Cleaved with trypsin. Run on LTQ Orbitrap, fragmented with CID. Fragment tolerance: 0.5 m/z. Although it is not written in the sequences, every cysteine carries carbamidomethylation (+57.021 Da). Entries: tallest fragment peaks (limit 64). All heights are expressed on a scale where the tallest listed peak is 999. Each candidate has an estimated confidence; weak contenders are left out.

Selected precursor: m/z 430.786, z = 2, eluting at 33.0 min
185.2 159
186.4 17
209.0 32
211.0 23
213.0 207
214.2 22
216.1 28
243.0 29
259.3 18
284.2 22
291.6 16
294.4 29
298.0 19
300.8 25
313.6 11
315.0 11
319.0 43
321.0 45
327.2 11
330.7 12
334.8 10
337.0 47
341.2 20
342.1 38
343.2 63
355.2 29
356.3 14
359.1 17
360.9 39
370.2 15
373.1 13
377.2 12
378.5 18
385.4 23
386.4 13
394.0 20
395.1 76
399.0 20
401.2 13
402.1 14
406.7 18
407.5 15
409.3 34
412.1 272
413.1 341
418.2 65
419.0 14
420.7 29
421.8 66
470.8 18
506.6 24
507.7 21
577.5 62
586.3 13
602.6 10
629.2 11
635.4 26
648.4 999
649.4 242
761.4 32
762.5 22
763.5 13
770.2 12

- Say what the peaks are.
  {"577.5": "y5", "648.4": "y6 +A", "761.4": "y7 +I", "213.0": "b2 +VI", "284.2": "b3 +A", "355.2": "b4 +A", "185.2": "a2", "421.8": "precursor-H2O²⁺", "649.4": "y6 iso1"}

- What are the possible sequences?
    VIAALVFK, 95%

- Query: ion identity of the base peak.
  m/z 648.4 = y6; the last 6 residues (AALVFK), charge 1+.